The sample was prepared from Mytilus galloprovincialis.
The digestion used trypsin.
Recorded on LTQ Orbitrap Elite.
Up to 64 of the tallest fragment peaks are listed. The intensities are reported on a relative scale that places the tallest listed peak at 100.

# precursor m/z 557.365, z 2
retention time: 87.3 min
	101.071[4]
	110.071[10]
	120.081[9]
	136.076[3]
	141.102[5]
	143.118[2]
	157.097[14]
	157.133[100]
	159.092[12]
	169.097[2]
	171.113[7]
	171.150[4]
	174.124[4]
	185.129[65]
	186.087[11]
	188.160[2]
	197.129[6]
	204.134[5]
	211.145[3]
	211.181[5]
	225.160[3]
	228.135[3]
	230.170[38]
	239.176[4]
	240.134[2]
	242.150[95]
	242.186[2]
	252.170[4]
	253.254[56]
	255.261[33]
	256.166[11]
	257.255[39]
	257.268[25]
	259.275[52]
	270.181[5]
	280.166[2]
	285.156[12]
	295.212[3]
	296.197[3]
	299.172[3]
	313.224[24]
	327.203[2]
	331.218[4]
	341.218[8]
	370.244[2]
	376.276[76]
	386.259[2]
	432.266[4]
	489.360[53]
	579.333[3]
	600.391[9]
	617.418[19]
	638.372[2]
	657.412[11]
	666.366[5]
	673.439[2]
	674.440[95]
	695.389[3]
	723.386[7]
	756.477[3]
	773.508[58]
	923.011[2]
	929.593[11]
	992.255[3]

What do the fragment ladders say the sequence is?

Precursor (2+) at m/z 557.365: neutral mass 1112.715 Da.

From a start of water plus a proton (19.018), the y ions read from the C-terminal end:
y1 376.276: +357.258 = K(+229.16)
y2 489.360: +113.084 = L/I
y3 617.418: +128.058 = Q
y4 674.440: +57.022 = G
y5 773.508: +99.068 = V
y ion 929.593: +156.085 = a mass that would fit R, or G + V
From the last y ion to the whole peptide (MH+): 184.13 = a mass that would fit A + L/I

b fragments, read from the N-terminus, starting with one proton (1.007):
b2 185.129: +184.122 = a mass that would fit A + L/I
b3 242.150: +57.021 = G
b4 341.218: +99.068 = V

Combined: (184.122 Da)GVVGQLK[TMT6plex]. These steps give only the mass of each gap. Mass does not tell L from I, so L stands for either.

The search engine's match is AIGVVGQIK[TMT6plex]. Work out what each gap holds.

The gap of 184.122 is AI, calculated 184.121.
Calculated mass 1112.712 Da; observed 1112.715 Da.

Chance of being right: 99%
Explained peaks: 101.071 -> Imm-Q, 143.118 -> int(IG-28), 157.097 -> int(GV), 157.133 -> a2, 171.113 -> int(IG), 185.129 -> b2, 186.087 -> int(GQ), 230.170 -> tag ion, 242.150 -> b3, 256.166 -> int(GVV), 270.181 -> int(IGV), 285.156 -> int(VGQ), 299.172 -> int(GQI), 313.224 -> a4, 341.218 -> b4, 376.276 -> y1, 489.360 -> y2, 600.391 -> y3-17, 617.418 -> y3, 657.412 -> y4-17, 674.440 -> y4, 756.477 -> y5-17, 773.508 -> y5, 929.593 -> y7